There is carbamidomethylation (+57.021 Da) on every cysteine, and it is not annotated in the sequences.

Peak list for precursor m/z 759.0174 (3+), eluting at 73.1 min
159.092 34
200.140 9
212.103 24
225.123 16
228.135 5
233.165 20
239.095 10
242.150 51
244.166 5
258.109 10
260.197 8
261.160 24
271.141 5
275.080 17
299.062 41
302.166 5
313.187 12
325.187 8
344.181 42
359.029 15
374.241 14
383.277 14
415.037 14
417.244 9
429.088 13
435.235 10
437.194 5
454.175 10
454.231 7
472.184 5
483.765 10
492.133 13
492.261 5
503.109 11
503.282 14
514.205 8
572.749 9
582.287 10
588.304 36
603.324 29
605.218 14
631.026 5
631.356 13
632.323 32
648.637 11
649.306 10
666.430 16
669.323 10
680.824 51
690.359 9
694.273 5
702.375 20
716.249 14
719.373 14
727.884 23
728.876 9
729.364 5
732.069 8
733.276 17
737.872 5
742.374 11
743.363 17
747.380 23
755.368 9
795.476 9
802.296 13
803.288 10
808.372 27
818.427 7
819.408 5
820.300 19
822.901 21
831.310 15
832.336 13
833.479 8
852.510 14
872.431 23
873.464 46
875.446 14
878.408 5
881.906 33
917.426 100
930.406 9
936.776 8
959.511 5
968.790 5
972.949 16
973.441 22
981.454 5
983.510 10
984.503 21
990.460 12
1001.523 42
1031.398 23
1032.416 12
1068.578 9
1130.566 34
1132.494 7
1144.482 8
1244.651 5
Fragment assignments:
- y2, 260.197
- y3, 374.241
- y4, 503.282
- y5, 632.323
- y7, 873.464
- y8, 1001.523
- y9, 1130.566
- y12^2, 727.884
- b2, 275.080
- b4, 492.133
- b5, 605.218
- b7, 733.276
- b8, 820.300
- b10, 1031.398
- b11, 1144.482
- y6-18, 742.374
- y6-17, 743.363
- y8-18, 983.510
- y8-17, 984.503
- y8-18^2, 492.261
- y12-17^2, 719.373
- b7-17, 716.249
- b8-18, 802.296
- b8-17, 803.288
- LGA internal, 242.150
- PNL internal, 325.187
- PNLE internal, 454.231
- PNLEQ internal, 582.287
Best match: NCGCLGASPNLEQLQEENLK isolated at M+1, likely; or NCGCLGASPN(+0.98)LEQLQEENLK, unlikely
The 1 Da shift has two readings: isotope or deamidation.
Source protein: Arginine--tRNA ligase, cytoplasmic (RARS1, P54136)
Precursor neutral mass: 2274.030 Da (M+1 peak)

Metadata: The sample is from Homo sapiens. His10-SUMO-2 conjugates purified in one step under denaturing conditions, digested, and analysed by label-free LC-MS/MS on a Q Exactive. The sample: strain: U2OS; treatment: untreated; time: 0 h; extract: His10-SUMO-2 conjugate purification (denaturing). enzyme=trypsin. Fragmentation was done with HCD.